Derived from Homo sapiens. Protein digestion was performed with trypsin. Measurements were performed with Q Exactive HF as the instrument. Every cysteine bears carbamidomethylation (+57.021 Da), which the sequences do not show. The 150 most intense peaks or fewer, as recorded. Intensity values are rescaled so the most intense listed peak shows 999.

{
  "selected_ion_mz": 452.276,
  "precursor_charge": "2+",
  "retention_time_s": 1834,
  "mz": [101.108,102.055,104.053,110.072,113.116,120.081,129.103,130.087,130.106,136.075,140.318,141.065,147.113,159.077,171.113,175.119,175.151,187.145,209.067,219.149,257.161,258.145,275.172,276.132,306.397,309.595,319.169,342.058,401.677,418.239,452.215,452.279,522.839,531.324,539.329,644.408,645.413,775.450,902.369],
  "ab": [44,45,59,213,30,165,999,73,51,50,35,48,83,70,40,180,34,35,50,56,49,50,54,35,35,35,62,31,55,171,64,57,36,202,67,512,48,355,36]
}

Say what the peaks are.
175.119,y1+
319.169,y3+
418.239,y4+
531.324,y5+
644.408,y6+
775.450,y7+
257.161,y5-H2O++
101.108,a1+
452.279,parent++
104.053,imm(M)
645.413,y6+ 13C

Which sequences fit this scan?
KMLLVGSR
Conf.: firm, 99%

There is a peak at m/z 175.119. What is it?
The identity of the m/z 175.119 peak is y1+: the last residue (R), charge 1+.

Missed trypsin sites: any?
No cut occurred after K1, so the count is 1.

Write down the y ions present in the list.
y1, y3, y4, y5, y6 and y7.